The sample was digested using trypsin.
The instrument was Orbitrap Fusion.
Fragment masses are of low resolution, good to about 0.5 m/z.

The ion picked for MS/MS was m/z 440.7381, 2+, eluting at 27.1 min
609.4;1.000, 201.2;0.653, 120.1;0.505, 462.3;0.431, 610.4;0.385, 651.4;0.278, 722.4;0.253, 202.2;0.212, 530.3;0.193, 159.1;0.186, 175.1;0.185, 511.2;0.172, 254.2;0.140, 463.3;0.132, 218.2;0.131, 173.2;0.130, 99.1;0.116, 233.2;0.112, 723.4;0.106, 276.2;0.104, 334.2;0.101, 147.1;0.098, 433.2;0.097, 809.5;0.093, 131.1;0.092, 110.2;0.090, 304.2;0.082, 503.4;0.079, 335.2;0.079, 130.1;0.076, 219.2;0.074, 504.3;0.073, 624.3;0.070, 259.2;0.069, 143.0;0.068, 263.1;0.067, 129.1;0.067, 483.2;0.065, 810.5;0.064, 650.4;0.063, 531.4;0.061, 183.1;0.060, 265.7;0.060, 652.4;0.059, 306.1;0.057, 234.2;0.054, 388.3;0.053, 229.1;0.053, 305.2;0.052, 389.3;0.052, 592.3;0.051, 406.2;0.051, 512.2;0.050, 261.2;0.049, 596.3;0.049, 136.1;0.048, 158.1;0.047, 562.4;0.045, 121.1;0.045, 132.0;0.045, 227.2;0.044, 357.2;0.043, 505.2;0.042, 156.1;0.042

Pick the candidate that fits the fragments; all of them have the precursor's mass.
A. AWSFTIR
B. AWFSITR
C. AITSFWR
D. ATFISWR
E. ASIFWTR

Option E. For the b and y ions, the match counts are 3 for A, 4 for B, 2 for C, 4 for D and 8 for E.

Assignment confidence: confident
Labelled peaks: [(120.1, "F immonium"), (131.1, "a2"), (158.1, "y1-NH3"), (175.1, "y1"), (254.2, "b3-H2O"), (259.2, "y2-NH3"), (276.2, "y2"), (462.3, "y3"), (463.3, "y3 isotope"), (592.3, "y4-NH3"), (609.4, "y4"), (610.4, "y4 isotope"), (722.4, "y5"), (723.4, "y5 isotope"), (809.5, "y6")]